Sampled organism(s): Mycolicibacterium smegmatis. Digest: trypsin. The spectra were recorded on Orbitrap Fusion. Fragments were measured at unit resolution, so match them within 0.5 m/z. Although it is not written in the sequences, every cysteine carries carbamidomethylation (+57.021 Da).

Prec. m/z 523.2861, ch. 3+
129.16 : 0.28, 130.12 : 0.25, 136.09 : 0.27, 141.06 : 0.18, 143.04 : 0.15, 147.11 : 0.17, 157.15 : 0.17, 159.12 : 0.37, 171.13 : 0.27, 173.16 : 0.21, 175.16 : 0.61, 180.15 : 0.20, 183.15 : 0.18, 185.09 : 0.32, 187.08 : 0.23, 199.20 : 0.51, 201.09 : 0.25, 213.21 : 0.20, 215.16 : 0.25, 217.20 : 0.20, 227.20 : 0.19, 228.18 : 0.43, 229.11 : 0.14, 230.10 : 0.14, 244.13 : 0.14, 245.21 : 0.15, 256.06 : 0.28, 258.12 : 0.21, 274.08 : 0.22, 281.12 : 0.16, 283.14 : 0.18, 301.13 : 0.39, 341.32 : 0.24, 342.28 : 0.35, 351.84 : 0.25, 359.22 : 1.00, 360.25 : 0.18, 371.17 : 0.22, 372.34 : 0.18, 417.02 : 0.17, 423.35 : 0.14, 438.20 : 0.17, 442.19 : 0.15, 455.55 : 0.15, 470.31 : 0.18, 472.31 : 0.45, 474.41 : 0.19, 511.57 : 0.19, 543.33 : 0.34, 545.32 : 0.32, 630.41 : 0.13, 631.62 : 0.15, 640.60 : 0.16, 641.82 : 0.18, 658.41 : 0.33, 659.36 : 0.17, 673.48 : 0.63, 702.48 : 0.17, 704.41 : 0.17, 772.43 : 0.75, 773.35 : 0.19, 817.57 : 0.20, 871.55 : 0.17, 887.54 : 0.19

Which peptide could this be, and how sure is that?
GAVLEQVVNDALPSR (prob. 99%)

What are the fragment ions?
129.16 b2 | 157.15 y1-H2O | 175.16 y1 | 180.15 y3++ | 228.18 b3 | 244.13 y2-H2O | 341.32 b4 or y3-H2O | 359.22 y3 | 360.25 y3 M+1 | 470.31 b5 | 472.31 y4 | 543.33 y5 | 658.41 y6 | 659.36 y6 M+1 | 772.43 y7 | 773.35 y7 M+1 | 871.55 y8

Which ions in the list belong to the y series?
y1, y3, y4, y5, y6, y7 and y8.

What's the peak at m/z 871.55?
The signal at m/z 871.55 corresponds to y8, namely the last 8 residues (VNDALPSR), charge 1+.

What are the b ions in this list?
b2, b3 and b5.